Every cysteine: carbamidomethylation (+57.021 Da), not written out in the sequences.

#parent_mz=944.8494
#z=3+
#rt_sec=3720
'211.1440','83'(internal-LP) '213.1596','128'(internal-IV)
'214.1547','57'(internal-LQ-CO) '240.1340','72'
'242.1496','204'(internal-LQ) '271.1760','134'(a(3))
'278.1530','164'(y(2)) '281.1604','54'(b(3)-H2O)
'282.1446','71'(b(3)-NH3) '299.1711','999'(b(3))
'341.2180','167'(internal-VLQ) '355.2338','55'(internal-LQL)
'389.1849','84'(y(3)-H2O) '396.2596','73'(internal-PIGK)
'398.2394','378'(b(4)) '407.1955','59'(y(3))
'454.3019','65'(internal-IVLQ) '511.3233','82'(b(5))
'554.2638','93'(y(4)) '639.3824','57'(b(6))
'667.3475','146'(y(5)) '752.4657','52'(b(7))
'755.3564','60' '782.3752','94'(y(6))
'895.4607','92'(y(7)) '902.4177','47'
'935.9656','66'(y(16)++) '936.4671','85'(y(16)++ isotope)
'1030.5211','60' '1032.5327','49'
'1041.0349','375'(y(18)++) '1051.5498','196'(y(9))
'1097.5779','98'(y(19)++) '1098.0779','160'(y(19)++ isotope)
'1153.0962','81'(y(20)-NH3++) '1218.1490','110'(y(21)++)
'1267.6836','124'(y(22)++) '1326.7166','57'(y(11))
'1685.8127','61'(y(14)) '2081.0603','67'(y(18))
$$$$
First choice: NAIVLQLPIGKEDDFKGVIDLFEMK - 99%
Monoisotopic mass: 2831.5143 Da
Mass error: +4.3 ppm
Explained intensity: 94%
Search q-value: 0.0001

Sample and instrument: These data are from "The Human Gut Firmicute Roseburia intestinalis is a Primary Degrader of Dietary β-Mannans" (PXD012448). The sample analysed here came from Roseburia intestinalis L1-82. Sample conditions: strain: L1-82; genome: PRJNA30005; medium: YCFA with 0.5% glucose; time: mid-exponential phase. Digestion was done with trypsin. The spectra come from Q Exactive, and fragmentation was by HCD.